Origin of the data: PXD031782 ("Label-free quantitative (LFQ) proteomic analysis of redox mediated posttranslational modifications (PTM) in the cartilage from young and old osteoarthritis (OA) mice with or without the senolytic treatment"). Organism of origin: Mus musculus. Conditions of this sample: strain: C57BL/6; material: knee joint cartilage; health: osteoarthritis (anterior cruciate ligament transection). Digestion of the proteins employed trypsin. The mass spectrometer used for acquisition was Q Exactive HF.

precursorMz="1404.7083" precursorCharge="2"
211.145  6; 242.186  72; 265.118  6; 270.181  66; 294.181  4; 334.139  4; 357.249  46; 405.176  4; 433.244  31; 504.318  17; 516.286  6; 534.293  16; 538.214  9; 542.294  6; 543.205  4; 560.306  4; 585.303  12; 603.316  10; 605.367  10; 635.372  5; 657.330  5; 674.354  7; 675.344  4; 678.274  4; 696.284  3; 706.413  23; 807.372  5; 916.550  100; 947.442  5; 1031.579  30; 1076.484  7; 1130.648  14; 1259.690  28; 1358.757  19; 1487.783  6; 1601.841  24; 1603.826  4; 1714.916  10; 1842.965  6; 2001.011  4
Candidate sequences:
* [Carbamidomethyl]-IVYTSADGTEINEVEVDPITTFPLK | likely, 75%
Peak labels: 211.145 int(PI); 242.186 a2; 265.118 int(YT); 270.181 b2; 357.249 y3; 433.244 b3; 504.318 y4; 516.286 b4-H2O; 534.293 b4; 560.306 int(PITTF); 603.316 b5-H2O; 605.367 y5; 674.354 b6-H2O; 706.413 y6; 916.550 y8; 947.442 b9-H2O; 1031.579 y9; 1076.484 b10-H2O; 1130.648 y10; 1259.690 y11; 1358.757 y12; 1601.841 y14; 1714.916 y15